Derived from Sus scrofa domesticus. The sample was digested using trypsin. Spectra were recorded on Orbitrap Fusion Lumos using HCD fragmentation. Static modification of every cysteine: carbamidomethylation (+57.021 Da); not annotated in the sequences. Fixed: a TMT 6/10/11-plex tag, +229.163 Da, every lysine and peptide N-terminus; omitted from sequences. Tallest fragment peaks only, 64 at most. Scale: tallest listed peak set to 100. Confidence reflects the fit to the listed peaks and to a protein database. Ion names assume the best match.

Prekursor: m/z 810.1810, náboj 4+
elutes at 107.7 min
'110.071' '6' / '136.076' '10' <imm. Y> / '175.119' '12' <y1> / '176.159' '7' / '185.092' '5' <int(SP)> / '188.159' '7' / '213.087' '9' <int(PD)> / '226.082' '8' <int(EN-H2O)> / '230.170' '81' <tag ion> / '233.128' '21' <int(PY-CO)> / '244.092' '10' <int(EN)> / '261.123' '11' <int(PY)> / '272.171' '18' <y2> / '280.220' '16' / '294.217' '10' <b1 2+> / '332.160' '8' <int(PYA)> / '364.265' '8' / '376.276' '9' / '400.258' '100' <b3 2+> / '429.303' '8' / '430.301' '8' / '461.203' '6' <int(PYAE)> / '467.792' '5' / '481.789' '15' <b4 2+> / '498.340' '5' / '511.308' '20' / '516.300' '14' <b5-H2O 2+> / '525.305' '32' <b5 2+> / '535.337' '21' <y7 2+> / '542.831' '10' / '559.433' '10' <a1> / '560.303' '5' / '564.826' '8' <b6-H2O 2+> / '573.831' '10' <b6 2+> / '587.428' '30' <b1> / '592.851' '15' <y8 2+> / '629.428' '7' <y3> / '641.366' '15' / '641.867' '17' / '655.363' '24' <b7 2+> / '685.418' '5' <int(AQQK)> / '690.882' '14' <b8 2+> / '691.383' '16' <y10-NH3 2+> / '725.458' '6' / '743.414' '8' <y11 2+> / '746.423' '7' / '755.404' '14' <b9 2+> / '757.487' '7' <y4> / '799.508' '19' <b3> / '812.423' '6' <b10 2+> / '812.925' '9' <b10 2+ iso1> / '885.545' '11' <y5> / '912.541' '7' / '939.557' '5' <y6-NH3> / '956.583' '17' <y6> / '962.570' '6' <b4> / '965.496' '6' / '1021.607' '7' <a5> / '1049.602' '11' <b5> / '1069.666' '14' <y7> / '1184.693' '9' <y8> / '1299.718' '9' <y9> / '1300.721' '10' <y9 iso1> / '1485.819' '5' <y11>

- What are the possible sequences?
  KPDYSPYAENESVDDLAQQKPR, 99%

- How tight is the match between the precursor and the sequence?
  The deviation from the calculated m/z of 810.1803 is +0.8 ppm.